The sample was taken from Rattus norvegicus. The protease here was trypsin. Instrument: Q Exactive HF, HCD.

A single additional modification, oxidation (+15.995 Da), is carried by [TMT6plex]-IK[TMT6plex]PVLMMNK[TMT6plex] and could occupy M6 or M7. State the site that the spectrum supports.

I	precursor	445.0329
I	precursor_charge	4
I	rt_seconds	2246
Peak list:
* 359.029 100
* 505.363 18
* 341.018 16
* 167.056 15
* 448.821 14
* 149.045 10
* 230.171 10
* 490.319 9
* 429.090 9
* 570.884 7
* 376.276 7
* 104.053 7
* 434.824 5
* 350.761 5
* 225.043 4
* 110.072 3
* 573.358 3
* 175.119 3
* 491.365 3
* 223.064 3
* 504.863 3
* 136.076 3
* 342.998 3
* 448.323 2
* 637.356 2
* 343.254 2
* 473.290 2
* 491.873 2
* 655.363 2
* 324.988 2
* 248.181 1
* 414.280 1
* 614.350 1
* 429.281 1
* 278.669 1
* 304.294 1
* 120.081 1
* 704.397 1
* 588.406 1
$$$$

[TMT6plex]-IK[TMT6plex]PVLMM[Oxidation]NK[TMT6plex], modified at M7. Localization to M7 is in line with b6 2+ at 570.884 and y3 at 637.356; localization to M6 is not.

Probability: 0.98
Explained peaks: 104.05: immonium M, 230.17: tag ion, 343.25: b1, 350.76: b2 2+, 376.28: y1, 448.82: b4 2+, 473.29: y2-NH3, 490.32: y2, 505.36: b5 2+, 570.88: b6 2+, 573.36: y3-CH4SO, 637.36: y3, 704.40: y4-CH4SO